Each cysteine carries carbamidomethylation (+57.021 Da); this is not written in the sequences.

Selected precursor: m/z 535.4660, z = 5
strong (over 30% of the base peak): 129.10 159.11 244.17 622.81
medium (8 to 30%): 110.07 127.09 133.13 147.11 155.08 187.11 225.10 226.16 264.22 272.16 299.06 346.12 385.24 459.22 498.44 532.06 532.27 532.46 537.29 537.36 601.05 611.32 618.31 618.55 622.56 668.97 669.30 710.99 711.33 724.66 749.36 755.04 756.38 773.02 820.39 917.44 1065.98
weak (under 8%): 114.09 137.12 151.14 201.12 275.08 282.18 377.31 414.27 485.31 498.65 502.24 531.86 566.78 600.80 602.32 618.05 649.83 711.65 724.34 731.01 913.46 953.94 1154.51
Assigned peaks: 147.11 (y1); 244.17 (y2); 414.27 (y4); 485.31 (y5); 649.83 (y12(2+)); 755.04 (y21(3+)); 187.11 (b2); 669.30 (b7); 459.22 (b13(3+)); 502.24 (b14(3+)); 668.97 (b18(3+)); 773.02 (b22(3+)); 129.10 (y1-18); 226.16 (y2-18); 159.11 (a2); 531.86 (parent-18(5+)); 532.06 (parent-17(5+)); 110.07 (Imm-H); 532.27 (parent-17(5+)+i); 532.46 (parent-17(5+)+2i)
Proposed sequence: SVSHGSNHTQKPDEQRSEPSAGIPK, 90%
Modified residues: none
Calculated monoisotopic mass: 2672.2903 Da
Precursor error: +1.3 ppm
Share of listed intensity explained: 45%
Precursor neutral mass: 2672.294 Da
Order not fixed by the main ion series: S1-V2, S3-H4, G5-N7, H8-D13, Q15-E18, P19-S20

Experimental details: Source organism: Homo sapiens. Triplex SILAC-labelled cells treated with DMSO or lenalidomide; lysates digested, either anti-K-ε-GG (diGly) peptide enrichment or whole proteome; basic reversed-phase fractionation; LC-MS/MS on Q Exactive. The sample: extract: whole proteome; method: triplex SILAC (light/medium/heavy), basic reversed-phase fractionation, Q Exactive; silac mix: light DMSO, medium lenalidomide 1 uM, heavy lenalidomide 10 uM; fraction: 11. Digestion protease: trypsin. For these spectra the fragmentation method was HCD.